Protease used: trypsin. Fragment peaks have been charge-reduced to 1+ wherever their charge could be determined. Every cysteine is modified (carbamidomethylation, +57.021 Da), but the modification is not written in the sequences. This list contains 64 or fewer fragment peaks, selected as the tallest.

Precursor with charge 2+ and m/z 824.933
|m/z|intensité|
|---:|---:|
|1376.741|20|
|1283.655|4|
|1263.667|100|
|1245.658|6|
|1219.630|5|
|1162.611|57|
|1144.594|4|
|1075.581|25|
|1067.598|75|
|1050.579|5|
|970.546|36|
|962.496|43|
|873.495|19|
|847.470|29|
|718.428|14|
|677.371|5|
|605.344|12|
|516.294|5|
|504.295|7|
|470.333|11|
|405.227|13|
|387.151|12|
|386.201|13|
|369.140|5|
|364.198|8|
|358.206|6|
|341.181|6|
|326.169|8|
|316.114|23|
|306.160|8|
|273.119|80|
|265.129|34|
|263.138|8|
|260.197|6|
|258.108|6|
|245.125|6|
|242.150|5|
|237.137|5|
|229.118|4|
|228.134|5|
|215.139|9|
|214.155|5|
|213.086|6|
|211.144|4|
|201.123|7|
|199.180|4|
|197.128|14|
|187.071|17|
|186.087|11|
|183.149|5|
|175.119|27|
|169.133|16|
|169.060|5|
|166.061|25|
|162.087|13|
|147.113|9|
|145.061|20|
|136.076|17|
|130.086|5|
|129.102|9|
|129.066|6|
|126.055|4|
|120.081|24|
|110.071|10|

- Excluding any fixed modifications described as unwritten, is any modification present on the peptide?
  No modification to report.

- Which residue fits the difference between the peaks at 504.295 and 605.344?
  A difference of 101.049 is observed; it matches threonine (T), residue mass 101.048.

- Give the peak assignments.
  145.061 b2 | 175.119 y1 | 186.087 GQ internal | 197.128 IT-H2O internal | 201.123 SL internal | 214.155 QI-CO internal | 215.139 IT internal | 229.118 LD internal | 242.150 QI internal | 245.125 a3 | 273.119 b3 | 306.160 y2 | 358.206 a4 | 386.201 b4 | 405.227 y3 | 504.295 y4 | 605.344 y5 | 718.428 y6 | 847.470 y7 | 962.496 y8 | 1075.581 y9 | 1144.594 y10-H2O | 1162.611 y10 | 1245.658 y11-H2O | 1263.667 y11 | 1376.741 y12

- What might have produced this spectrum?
  SGQITSLDELTVVMR
Confidence in the match: 0.99

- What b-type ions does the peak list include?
  b2, b3 and b4.

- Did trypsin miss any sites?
  None.

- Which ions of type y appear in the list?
  y1, y2, y3, y4, y5, y6, y7, y8, y9, y10, y11 and y12.